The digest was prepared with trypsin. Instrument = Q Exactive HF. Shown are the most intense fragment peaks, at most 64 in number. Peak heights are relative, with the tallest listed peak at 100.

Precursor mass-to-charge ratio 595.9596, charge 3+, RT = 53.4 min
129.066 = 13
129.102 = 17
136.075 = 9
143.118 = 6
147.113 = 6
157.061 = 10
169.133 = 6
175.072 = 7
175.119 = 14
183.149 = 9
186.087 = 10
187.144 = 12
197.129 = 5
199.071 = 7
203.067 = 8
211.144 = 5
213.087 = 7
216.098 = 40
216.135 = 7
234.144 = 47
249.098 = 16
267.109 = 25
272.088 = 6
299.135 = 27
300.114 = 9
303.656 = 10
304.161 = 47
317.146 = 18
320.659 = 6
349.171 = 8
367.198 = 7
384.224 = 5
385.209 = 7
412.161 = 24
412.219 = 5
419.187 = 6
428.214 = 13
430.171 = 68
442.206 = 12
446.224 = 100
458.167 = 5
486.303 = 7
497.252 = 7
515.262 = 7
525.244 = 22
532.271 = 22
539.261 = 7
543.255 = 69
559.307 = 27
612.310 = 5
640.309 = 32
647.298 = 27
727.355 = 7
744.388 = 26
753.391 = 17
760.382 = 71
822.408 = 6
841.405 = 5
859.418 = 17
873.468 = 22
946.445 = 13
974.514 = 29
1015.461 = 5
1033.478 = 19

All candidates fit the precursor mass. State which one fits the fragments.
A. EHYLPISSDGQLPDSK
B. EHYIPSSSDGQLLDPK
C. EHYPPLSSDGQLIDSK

A.

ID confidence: almost certain, 99%
Peaks accounted for: {"y1-H2O": 129.102, "Y immonium": 136.075, "y1": 147.113, "SS-H2O internal": 157.061, "SS internal": 175.072, "LP-CO internal": 183.149, "GQ internal": 186.087, "SD internal": 203.067, "LP internal": 211.144, "PD internal": 213.087, "y2-H2O": 216.135, "y2": 234.144, "b2-H2O": 249.098, "b2": 267.109, "b5++": 320.659, "y3": 349.171, "PISS internal": 385.209, "b3-H2O": 412.161, "y4-H2O": 428.214, "b3": 430.171, "y4": 446.224, "a4": 515.262, "b4-H2O": 525.244, "b4": 543.255, "y5": 559.307, "a5": 612.310, "b5": 640.309, "y7-NH3": 727.355, "y7": 744.388, "b6": 753.391, "y14++": 760.382, "b7-H2O": 822.408, "y8-H2O": 841.405, "y8": 859.418, "y9": 946.445, "y10-H2O": 1015.461, "y10": 1033.478}
Probable second peptide in the scan: TNTILDIDER, charge 2, m/z 595.31; its peaks: y1 175.119, b2 216.098, y2 304.161, b3 317.146, y3 419.187, y4 532.271, y5 647.298, y7 873.468, y8 974.514